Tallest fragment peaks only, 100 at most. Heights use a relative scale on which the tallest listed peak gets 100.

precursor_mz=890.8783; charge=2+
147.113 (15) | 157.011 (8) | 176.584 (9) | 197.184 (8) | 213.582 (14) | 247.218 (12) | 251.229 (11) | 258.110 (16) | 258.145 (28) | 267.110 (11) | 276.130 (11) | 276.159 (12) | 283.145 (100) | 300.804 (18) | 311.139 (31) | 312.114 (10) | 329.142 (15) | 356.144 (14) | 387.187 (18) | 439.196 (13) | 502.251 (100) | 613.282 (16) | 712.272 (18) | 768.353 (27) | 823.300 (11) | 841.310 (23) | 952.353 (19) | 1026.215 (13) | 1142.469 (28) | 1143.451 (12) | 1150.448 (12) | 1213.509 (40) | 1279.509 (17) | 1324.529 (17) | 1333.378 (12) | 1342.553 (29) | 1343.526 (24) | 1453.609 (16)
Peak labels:
m/z 283.145: a2
m/z 502.251: y4
m/z 1213.509: y10
m/z 311.139: b2
m/z 1342.553: y11
m/z 258.145: y2-H2O
m/z 1142.469: y9
m/z 768.353: y6
m/z 387.187: y3-H2O
m/z 1324.529: y11-H2O
m/z 1279.509: b10
m/z 258.110: internal-QE
m/z 613.282: y5-H2O
m/z 1453.609: y12-NH3
m/z 147.113: y1
m/z 356.144: internal-EPE
m/z 439.196: b3
m/z 1150.448: b9
m/z 276.159: y2
m/z 267.110: internal-HE
Candidate sequences:
1) YFQEAC(+57.02)DVHEPEEK: 0.99
Modifications: carbamidomethylation on C6; Molecular formula: C77H109N19O28S; Calculated mass: 1779.7410 Da; Precursor error: +0.6 ppm; Intensity explained: 69%; Species: Rattus norvegicus

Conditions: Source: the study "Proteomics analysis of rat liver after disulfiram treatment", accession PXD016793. Derived from Rattus norvegicus. Sample details: strain: Sprague-Dawley; material: liver; treatment: disulfiram; dose: 100 mg/kg body weight; medium: standard diet; time: 12 weeks. The digesting enzyme was trypsin. For these measurements the instrument was Q Exactive and fragmentation was done by HCD.